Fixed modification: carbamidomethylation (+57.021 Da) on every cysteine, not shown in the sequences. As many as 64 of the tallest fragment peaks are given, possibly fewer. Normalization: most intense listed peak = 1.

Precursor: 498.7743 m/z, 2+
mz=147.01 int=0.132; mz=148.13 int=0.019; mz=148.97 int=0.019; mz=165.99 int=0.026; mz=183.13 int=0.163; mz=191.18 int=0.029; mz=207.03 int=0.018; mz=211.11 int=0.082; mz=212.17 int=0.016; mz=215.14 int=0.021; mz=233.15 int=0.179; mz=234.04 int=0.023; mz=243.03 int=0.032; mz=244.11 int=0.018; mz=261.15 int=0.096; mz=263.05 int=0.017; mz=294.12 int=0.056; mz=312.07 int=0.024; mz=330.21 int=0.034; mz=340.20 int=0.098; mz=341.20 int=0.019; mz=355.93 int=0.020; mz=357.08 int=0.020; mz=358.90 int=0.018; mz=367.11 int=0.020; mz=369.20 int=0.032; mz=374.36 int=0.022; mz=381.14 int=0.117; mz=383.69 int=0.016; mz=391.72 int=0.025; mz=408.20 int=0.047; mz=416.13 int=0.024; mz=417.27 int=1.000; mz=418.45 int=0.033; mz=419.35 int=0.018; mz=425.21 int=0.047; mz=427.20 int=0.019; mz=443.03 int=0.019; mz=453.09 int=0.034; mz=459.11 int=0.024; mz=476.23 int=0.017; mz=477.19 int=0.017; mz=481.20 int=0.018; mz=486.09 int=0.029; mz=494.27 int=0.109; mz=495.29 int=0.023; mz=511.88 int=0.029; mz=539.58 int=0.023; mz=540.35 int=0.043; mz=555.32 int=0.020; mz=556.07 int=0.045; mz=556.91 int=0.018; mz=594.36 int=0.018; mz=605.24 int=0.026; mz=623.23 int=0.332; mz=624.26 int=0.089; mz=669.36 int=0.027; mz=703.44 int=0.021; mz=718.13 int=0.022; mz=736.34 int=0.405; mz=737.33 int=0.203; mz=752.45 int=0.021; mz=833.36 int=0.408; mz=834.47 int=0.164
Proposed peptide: YPLELSFK
P(correct): 0.99
Modified residues: none
Elemental formula: C49H73N9O13
Explained intensity: 71%
Backbone bonds with an ion: 7 of 7
Precursor neutral mass: 995.534 Da
Stretches of unproven order: none
Labelled peaks:
| m/z | ion |
|---|---|
| 147.01 | y1 |
| 294.12 | y2 |
| 381.14 | y3 |
| 494.27 | y4 |
| 623.23 | y5 |
| 312.07 | y5++ |
| 736.34 | y6 |
| 833.36 | y7 |
| 417.27 | y7++ |
| 261.15 | b2 |
| 703.44 | b6 |
| 605.24 | y5-H2O |
| 243.03 | b2-H2O |
| 233.15 | a2 |
| 495.29 | y4 isotope |
| 624.26 | y5 isotope |
| 737.33 | y6 isotope |
| 834.47 | y7 isotope |

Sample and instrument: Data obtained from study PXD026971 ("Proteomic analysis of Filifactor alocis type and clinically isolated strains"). Species sampled: Filifactor alocis. Sample conditions: material: cells; medium: fastidious anaerobe agar; time: 3 days; extract: tryptic digest (PreOmics iST). The digestion used trypsin. For these measurements the instrument was Orbitrap Fusion and fragmentation was done by HCD. Fragments were measured at unit resolution, so match them within 0.5 m/z.